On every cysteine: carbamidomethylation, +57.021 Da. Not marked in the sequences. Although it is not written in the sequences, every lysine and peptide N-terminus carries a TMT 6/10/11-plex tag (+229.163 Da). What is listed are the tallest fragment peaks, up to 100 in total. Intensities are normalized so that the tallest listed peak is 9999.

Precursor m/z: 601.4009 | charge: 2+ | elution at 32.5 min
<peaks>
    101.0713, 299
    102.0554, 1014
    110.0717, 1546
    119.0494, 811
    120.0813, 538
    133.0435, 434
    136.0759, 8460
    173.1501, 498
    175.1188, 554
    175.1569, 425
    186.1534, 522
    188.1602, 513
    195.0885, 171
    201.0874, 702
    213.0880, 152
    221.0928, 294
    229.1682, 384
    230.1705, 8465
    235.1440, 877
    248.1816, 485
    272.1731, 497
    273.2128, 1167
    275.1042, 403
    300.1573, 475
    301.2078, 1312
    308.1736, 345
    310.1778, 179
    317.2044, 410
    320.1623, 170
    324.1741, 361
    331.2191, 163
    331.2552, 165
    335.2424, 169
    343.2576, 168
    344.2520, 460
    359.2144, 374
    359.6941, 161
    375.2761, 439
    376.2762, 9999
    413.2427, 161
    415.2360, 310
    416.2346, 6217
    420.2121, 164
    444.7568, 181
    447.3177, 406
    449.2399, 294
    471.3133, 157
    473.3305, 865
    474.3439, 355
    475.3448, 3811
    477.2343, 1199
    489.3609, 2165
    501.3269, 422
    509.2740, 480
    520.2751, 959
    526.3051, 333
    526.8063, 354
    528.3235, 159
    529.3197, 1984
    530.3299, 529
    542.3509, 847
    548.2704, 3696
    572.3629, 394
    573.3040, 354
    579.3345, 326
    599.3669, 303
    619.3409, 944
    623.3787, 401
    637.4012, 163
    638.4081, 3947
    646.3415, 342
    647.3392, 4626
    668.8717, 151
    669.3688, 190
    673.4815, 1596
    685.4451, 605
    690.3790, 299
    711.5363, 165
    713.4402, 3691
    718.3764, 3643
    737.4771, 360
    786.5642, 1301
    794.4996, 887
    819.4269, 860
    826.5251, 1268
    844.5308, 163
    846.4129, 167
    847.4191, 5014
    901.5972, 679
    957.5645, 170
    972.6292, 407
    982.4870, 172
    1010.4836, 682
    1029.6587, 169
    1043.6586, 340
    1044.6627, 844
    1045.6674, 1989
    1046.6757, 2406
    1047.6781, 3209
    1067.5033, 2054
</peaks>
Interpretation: ADIALIK
Estimated probability: 70%
Other contenders: ADIAILK [5%]; ADIALLK [5%]
Measured neutral mass: 1200.787 Da
Assignments, taking the likeliest candidate:
- 376.2762: y1
- 489.3609: y2
- 673.4815: y4
- 786.5642: y5
- 901.5972: y6
- 301.2078: b1
- 416.2346: b2
- 529.3197: b3
- 713.4402: b5
- 826.5251: b6
- 273.2128: a1
- 501.3269: a3
- 685.4451: a5
- 300.1573: DIA internal
- 413.2427: DIAL internal
- 230.1705: intact tag

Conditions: The material is from Homo sapiens. Recorded for this sample: run type: fraction series; material: synovial tissue; mixed groups: rheumatoid arthritis pools and osteoarthritis pools; extract: high pH reversed-phase peptide fraction. Peptides were produced with trypsin as the protease. Fragment spectra were generated by HCD and measured on Q Exactive.